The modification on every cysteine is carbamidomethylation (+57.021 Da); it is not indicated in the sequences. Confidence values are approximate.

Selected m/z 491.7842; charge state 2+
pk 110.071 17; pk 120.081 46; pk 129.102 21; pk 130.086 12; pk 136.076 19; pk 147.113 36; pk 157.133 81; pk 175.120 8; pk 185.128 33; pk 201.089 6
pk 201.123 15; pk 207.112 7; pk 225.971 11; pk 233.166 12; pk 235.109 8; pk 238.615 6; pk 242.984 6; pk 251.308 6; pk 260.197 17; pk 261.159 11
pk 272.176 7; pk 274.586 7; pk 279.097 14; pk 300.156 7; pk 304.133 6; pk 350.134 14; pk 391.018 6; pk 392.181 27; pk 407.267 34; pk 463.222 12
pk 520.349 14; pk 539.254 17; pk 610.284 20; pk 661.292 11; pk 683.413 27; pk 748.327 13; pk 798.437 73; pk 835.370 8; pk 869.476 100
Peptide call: IADYIFLK
Match probability: 0.99
Other candidates: none close
Modifications: none
Formula: C49H75N9O12
Monoisotopic mass: 981.5535 Da
Matched intensity: 79%
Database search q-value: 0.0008
Protein: Dehydrogenase/reductase 9 (DHRS9, A0A2U9AVC4)
Location: 302-309
Order taken from the database: none
Matched peaks: 147.113 [y1] | 260.197 [y2] | 407.267 [y3] | 520.349 [y4] | 683.413 [y5] | 798.437 [y6] | 869.476 [y7] | 185.128 [b2] | 300.156 [b3] | 463.222 [b4] | 129.102 [y1-H2O] | 130.086 [y1-NH3] | 157.133 [a2] | 233.166 [int. IF-CO] | 261.159 [int. IF] | 279.097 [int. DY] | 350.134 [int. ADY] | 392.181 [int. DYI] | 539.254 [int. DYIF] | 120.081 [imm. F] | 136.076 [imm. Y]

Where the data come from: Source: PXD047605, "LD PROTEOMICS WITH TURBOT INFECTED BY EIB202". Taxonomy: Scophthalmus maximus. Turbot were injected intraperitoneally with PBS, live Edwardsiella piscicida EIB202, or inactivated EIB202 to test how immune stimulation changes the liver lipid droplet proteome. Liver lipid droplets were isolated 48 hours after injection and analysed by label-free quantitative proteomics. Digestion was done with trypsin. Spectra were recorded on Q Exactive HF using HCD fragmentation.